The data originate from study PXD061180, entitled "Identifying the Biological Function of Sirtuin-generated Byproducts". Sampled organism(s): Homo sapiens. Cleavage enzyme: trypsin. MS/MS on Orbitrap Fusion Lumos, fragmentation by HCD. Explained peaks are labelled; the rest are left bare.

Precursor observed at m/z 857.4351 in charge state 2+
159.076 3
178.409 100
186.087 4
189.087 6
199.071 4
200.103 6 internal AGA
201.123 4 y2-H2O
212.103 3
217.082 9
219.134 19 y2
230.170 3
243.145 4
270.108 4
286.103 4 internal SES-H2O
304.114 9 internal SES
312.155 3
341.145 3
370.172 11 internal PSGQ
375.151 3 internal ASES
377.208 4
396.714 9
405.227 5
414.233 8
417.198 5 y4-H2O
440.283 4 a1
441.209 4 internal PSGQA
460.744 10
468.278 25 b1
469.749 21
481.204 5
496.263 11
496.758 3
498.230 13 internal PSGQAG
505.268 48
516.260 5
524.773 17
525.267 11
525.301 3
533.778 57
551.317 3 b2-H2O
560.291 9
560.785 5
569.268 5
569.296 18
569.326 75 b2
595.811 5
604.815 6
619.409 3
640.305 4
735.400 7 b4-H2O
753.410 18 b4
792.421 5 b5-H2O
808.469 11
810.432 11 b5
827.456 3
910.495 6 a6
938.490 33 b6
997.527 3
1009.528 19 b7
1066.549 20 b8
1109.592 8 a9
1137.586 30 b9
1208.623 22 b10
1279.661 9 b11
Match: (tmtpro)-YTPSGQAGAAASESL [99%]
Modifications: a TMTpro tag on the N-terminus | Molecular formula: C67[13C]7H117N17[15N]2O27 | Precursor mass error: +0.9 ppm | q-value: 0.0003 | Taxon: Homo sapiens